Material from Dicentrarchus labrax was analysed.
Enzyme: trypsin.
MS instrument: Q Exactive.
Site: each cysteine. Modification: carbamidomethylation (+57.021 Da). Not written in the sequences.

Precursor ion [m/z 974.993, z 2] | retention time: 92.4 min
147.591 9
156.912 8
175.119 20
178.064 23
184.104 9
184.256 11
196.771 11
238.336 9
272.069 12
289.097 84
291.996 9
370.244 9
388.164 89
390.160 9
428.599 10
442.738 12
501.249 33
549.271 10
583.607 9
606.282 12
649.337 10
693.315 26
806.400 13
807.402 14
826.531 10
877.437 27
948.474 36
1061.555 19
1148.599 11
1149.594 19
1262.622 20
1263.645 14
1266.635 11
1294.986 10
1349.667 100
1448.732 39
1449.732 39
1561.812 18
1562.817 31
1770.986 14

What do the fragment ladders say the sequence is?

Precursor m/z = 974.993, charge = 2+, neutral mass = 1947.971 Da.

y ladder, read from the C-terminal end, beginning with water plus a proton (19.018):
y1 175.119: +156.101 = R
y? 606.282: +431.163 = a gap that this step does not resolve
y? 693.315: +87.033 = S
y? 806.400: +113.085 = L/I
y? 877.437: +71.037 = A
y? 948.474: +71.037 = A
y? 1061.555: +113.081 = L/I
y? 1148.599: +87.044 = S
y? 1262.622: +114.023 = N
y? 1349.667: +87.045 = S
y? 1448.732: +99.065 = V
y? 1561.812: +113.080 = L/I
Subtract the last y ion from the whole peptide (MH+): 387.17 = a gap that this step does not resolve

b series (read from the N-terminus; start 1.007, a proton):
b2 289.097: +288.090 = a gap (could be C(+57.02) + Q, in either order)
b3 388.164: +99.067 = V
b4 501.249: +113.085 = L/I

Partial sequence: [288.090]VLVSNSLAALS[431.163]R. I and L are not distinguished.

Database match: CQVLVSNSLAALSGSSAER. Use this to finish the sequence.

288.090: C[+57.0215]Q, 288.089 by calculation
431.163: GSSAE, 431.165 by calculation
Peptide mass: 1947.968 Da (calculated).

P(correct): 0.99
Fragment ions: 175.119 -> y1 | 606.282 -> y6 | 693.315 -> y7 | 806.400 -> y8 | 877.437 -> y9 | 948.474 -> y10 | 1061.555 -> y11 | 1148.599 -> y12 | 1262.622 -> y13 | 1349.667 -> y14 | 1448.732 -> y15 | 1561.812 -> y16 | 289.097 -> b2 | 388.164 -> b3 | 501.249 -> b4 | 272.069 -> b2-NH3 | 1449.732 -> y15 13C | 1562.817 -> y16 13C